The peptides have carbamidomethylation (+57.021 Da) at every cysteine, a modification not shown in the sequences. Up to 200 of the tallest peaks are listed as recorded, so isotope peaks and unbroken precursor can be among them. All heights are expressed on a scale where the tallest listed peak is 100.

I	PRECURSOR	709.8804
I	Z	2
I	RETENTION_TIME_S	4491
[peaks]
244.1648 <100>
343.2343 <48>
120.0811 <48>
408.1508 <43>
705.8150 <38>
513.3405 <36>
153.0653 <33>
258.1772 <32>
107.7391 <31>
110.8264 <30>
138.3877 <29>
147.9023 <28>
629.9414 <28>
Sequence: (-17.03)-QSGSTYSLVAVVPK, weak
Annotation: y2 244.1648, y3 343.2343, y5 513.3405

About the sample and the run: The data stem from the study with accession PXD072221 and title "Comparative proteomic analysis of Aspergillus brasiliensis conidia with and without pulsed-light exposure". This one is from Aspergillus brasiliensis CBS 101740. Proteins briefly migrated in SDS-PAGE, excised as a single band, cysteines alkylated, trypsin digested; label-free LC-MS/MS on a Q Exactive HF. Experimental condition: strain: CBS 101740; material: conidia; treatment: pulsed light; dose: 1.24 J/cm2. The digest was prepared with trypsin. Instrument: Q Exactive HF.